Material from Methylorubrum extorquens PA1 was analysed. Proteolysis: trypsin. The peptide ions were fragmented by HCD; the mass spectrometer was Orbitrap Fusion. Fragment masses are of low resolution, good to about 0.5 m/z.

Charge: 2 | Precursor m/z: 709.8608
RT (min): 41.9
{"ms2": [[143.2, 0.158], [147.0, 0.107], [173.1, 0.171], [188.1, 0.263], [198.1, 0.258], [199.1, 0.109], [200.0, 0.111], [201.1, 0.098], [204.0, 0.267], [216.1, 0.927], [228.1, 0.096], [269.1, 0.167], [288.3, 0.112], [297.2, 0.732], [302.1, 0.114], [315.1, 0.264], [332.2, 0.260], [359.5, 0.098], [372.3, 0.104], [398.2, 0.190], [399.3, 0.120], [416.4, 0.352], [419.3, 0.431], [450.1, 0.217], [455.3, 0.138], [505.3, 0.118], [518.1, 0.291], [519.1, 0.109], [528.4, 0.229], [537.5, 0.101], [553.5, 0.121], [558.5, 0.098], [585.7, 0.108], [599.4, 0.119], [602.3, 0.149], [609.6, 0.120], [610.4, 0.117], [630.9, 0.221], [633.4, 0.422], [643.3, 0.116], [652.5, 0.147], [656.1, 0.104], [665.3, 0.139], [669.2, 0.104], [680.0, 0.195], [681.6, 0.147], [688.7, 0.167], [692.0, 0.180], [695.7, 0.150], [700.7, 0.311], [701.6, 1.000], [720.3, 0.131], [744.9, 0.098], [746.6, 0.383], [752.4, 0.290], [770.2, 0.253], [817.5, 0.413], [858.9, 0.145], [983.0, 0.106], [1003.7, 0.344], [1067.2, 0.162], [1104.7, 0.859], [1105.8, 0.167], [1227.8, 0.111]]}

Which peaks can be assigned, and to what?
147.0 is y1; 204.0 is y2; 332.2 is y3; 419.3 is y4; 633.4 is y6; 746.6 is y7; 817.5 is y8; 1003.7 is y10; 1104.7 is y11; 216.1 is b2; 315.1 is b3; 416.4 is b4; 602.3 is b6; 198.1 is b2-H2O; 297.2 is b3-H2O; 398.2 is b4-H2O; 455.3 is b5-H2O; 188.1 is a2; 700.7 is p-H2O^2; 1105.8 is y11+i

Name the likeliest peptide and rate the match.
1. NTVTGEALDVSQGK (confident, 99%)

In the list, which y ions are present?
y1, y2, y3, y4, y6, y7, y8, y10 and y11.